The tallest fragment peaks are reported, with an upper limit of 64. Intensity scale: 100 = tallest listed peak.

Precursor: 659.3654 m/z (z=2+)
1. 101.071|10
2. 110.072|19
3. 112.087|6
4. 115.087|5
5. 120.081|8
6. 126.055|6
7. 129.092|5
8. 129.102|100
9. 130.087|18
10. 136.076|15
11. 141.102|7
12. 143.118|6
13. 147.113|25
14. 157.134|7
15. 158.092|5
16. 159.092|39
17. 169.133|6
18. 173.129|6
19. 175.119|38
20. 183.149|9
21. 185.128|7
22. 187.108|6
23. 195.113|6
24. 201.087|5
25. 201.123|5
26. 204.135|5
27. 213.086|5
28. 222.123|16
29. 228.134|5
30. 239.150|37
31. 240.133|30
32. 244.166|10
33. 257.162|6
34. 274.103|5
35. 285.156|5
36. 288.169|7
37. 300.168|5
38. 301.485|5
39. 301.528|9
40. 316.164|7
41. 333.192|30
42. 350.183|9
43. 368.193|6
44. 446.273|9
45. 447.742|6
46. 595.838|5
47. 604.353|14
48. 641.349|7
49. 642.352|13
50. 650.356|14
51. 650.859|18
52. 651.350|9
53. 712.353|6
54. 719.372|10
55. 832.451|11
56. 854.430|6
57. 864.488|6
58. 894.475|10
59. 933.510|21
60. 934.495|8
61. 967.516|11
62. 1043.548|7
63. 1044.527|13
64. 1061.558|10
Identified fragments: y(1) 147.113 | y(2) 333.192 | y(3) 446.273 | y(5) 604.353 | y(6) 719.372 | y(7) 832.451 | y(8) 933.510 | y(9) 1061.558 | b(2) 257.162 | y(1)-H2O 129.102 | y(1)-NH3 130.087 | y(2)-NH3 316.164 | y(9)-H2O 1043.548 | y(9)-NH3 1044.527 | b(2)-H2O 239.150 | b(2)-NH3 240.133 | b(3)-NH3 368.193 | b(8)-H2O 854.430 | b(9)-H2O 967.516 | a(1) 101.071 | precursor-H2O 2+ 650.356 | precursor-NH3 2+ 650.859 | internal AL-CO 157.134 | internal AL 185.128 | internal DSA 274.103 | internal LW 300.168 | immonium W 159.092
Best hit: QKQTLDSALWK, probability 99%
Share of listed intensity explained: 61%; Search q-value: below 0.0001; Taxon: Streptomyces peucetius; Precursor neutral mass: 1316.716 Da; Stretches of unproven order: Q1-K2, S7-A8

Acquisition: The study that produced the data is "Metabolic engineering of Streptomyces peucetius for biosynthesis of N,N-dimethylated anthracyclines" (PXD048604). The sample originates from Streptomyces peucetius subsp. caesius. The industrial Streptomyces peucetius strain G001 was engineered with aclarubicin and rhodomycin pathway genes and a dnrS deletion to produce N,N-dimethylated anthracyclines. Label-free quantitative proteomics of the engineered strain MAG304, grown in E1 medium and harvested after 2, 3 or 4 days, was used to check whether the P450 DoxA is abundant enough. Digestion enzyme: trypsin. Setup: Q Exactive HF, HCD.